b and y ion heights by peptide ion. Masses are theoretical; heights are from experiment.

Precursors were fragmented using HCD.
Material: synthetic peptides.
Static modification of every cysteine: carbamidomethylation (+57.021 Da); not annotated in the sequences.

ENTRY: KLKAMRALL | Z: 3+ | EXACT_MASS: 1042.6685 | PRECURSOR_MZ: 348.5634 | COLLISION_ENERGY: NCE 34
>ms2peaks
132.102 [1000][y1] 242.186 [187][b2] 245.186 [52][y2] 364.734 [158][b6²⁺]
370.281 [23][b3] 400.252 [101][b7²⁺] 401.752 [226][y7²⁺] 456.794 [95][b8²⁺]
458.294 [66][y8²⁺] 472.324 [166][y4] 572.359 [14][b5] 603.365 [178][y5]
674.402 [577][y6] 728.460 [4][b6] 799.497 [16][b7] 802.497 [82][y7]
$$$$

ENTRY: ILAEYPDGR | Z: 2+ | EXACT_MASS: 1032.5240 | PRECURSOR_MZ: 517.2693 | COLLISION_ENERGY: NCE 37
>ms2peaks
175.119 [60][y1] 222.614 [37][y4²⁺] 227.175 [397][b2] 232.140 [818][y2]
298.213 [71][b3] 304.145 [20][y5²⁺] 347.167 [37][y3] 427.255 [14][b4]
444.220 [333][y4] 607.283 [470][y5] 736.326 [237][y6] 807.363 [1000][y7]
920.447 [190][y8]
$$$$

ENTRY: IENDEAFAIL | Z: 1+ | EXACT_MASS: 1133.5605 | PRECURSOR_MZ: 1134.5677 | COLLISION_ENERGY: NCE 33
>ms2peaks
243.134 [978][b2] 245.186 [168][y2] 357.177 [281][b3] 472.204 [1000][b4]
601.246 [333][b5] 672.284 [789][b6] 819.352 [284][b7] 890.389 [263][b8]
$$$$

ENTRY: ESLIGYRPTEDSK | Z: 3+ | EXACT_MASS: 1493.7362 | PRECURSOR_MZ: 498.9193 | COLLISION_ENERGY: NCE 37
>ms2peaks
147.113 [300][y1] 217.082 [79][b2] 234.145 [1000][y2] 330.166 [21][b3]
349.172 [80][y3] 416.712 [13][y7²⁺] 478.214 [21][y4] 498.243 [58][y8²⁺]
526.754 [654][y9²⁺] 579.262 [17][y5] 583.296 [229][y10²⁺] 639.838 [25][y11²⁺]
676.315 [173][y6] 683.354 [14][y12²⁺] 832.416 [29][y7] 995.479 [16][y8]
1052.501 [142][y9] 1165.585 [30][y10]
$$$$

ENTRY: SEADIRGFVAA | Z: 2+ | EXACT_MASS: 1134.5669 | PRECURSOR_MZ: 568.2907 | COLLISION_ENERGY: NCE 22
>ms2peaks
161.092 [657][y2] 217.082 [466][b2] 260.160 [96][y3] 288.119 [112][b3]
403.146 [80][b4] 407.229 [6][y4] 438.714 [130][b8²⁺] 460.253 [79][y9²⁺]
464.250 [18][y5] 488.248 [480][b9²⁺] 516.230 [33][b5] 523.767 [580][b10²⁺]
524.775 [20][y10²⁺] 620.352 [100][y6] 672.331 [79][b6] 729.353 [17][b7]
733.436 [120][y7] 848.462 [175][y8] 876.421 [293][b8] 919.500 [570][y9]
975.489 [1000][b9] 1046.526 [80][b10]
$$$$

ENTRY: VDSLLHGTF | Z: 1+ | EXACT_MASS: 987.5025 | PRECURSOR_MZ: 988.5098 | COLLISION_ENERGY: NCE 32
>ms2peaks
302.135 [217][b3] 415.219 [151][b4] 461.214 [1000][y4] 528.303 [237][b5]
574.298 [144][y5] 665.362 [457][b6] 722.383 [322][b7] 823.431 [147][b8]
$$$$

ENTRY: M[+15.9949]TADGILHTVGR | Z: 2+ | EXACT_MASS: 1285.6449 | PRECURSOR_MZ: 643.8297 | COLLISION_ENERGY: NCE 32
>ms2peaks
175.119 [126][y1] 232.140 [254][y2] 249.090 [690][b2] 320.127 [119][b3]
331.209 [187][y3] 341.703 [64][y6²⁺] 426.756 [223][y8²⁺] 432.257 [564][y4]
435.154 [131][b4] 484.270 [129][y9²⁺] 492.176 [69][b5] 519.788 [228][y10²⁺]
569.315 [937][y5] 570.312 [237][y11²⁺] 605.260 [54][b6] 682.399 [1000][y6]
718.344 [45][b7] 795.484 [148][y7] 852.505 [809][y8] 855.403 [71][b8]
956.451 [44][b9] 967.532 [751][y9] 1038.569 [708][y10] 1055.519 [18][b10]
1139.617 [146][y11]
$$$$